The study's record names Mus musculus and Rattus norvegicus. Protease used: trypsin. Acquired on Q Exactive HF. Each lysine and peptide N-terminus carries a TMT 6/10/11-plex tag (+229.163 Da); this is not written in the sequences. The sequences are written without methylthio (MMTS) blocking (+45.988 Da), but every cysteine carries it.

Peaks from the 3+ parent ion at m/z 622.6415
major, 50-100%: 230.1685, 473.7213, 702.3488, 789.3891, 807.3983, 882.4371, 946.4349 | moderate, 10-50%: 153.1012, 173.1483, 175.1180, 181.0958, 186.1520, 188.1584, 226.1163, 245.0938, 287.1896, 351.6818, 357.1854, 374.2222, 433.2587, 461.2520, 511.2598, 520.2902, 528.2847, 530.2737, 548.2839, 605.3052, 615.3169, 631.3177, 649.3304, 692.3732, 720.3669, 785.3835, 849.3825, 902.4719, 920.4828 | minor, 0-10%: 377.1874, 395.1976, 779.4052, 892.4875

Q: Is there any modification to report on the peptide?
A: Yes, oxidation on M10.

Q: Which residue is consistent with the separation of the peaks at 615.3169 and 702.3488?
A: Observed difference: 87.0319. Matching residue: serine (S). Residue mass: 87.0320.

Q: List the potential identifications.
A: GSSSTASLPM[Oxidation]SSPQQR
Probability: 0.99
Other possibilities: none close

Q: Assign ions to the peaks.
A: 230.17 tag ion; 882.44 y8-CH4SO; 807.40 b7; 789.39 b7-H2O; 473.72 y8++; 702.35 y6; 946.43 y8; 649.33 b5; 528.28 y4; 548.28 b4; 720.37 b6; 226.12 internal PQ; 920.48 b8; 175.12 y1; 245.09 internal PM[Oxidation]; 631.32 b5-H2O; 520.29 a4; 374.22 b2; 530.27 b4-H2O; 785.38 y7-CH4SO; 615.32 y5; 461.25 b3; 902.47 b8-H2O; 351.68 y6++; 692.37 a6; 287.19 b1; 433.26 a3; 849.38 y7; 511.26 y4-NH3; 779.41 a7; 892.49 a8

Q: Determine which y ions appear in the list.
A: y1, y4, y5, y6, y7 and y8.